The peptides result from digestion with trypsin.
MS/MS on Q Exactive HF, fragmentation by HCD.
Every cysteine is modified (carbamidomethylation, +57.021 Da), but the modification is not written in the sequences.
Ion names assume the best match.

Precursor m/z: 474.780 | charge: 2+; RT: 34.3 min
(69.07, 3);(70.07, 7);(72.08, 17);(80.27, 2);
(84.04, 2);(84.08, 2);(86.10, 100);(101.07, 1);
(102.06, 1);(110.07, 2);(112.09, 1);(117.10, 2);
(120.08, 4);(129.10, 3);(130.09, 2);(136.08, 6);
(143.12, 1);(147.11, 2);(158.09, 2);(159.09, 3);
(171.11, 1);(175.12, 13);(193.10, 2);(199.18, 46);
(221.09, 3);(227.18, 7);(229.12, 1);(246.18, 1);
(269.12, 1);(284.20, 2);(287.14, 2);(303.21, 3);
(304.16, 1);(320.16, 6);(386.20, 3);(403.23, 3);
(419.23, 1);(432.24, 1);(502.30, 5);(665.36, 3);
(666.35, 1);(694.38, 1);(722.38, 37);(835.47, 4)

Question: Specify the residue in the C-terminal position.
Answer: Arginine (R).

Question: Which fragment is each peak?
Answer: 175.12: y1 +R | 304.16: y2 +E | 403.23: y3 +V | 502.30: y4 +V | 665.36: y5 +Y | 722.38: y6 +G | 835.47: y7 +I | 227.18: b2 +II | 284.20: b3 +G | 158.09: y1-NH3 | 287.14: y2-NH3 | 386.20: y3-NH3 | 199.18: a2 | 143.12: int IG-CO | 171.11: int IG | 193.10: int GY-CO | 221.09: int GY | 229.12: int VE | 320.16: int GYV | 419.23: int GYVV | 72.08: Imm-V | 84.04: Imm-E-H2O | 86.10: Imm-L/I | 102.06: Imm-E | 112.09: Imm-R-NH3 | 136.08: Imm-Y

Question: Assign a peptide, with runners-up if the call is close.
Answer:
* IIGYVVER 99%

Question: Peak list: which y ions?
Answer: y1, y2, y3, y4, y5, y6 and y7.